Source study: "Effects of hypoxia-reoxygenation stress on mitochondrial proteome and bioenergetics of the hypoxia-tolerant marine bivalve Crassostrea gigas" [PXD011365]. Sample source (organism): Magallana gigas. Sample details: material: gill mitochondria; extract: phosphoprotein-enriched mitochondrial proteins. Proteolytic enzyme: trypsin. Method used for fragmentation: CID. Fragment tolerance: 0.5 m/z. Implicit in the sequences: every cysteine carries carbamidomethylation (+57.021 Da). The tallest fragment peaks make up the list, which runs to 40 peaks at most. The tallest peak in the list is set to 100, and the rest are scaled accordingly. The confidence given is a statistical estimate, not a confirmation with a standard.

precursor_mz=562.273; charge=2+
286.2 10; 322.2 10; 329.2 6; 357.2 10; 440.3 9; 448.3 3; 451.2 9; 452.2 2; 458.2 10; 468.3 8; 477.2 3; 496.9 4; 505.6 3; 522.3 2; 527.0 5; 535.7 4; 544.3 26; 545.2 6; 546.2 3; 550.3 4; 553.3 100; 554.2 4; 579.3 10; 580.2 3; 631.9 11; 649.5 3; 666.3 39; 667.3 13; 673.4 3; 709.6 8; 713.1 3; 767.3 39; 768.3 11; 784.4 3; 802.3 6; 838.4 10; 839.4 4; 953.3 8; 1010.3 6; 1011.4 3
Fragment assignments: b3 (286.2), y2 (322.2), a4 (329.2), b4 (357.2), b5-H2O (440.3), y3 (451.2), y3 M+1 (452.2), b5 (458.2), y8++ (477.2), y9++ (505.6), b6 (545.2), p-H2O++ (553.3), y4 (579.3), y4 M+1 (580.2), y5 (666.3), y5 M+1 (667.3), b7 (673.4), y6 (767.3), y6 M+1 (768.3), b8-H2O (784.4), b8 (802.3), y7 (838.4), y7 M+1 (839.4), y8 (953.3), y9 (1010.3), y9 M+1 (1011.4)
Peptide candidates:
  LGDATSQEFR, probability 99%
Chemical formula: C47H74N14O18
Calculated mass: 1122.5306 Da
Share of listed intensity explained: 79%
Backbone bonds with an ion: 8 of 9
Observed mass: 1122.531 Da
Order taken from the database: F9-R10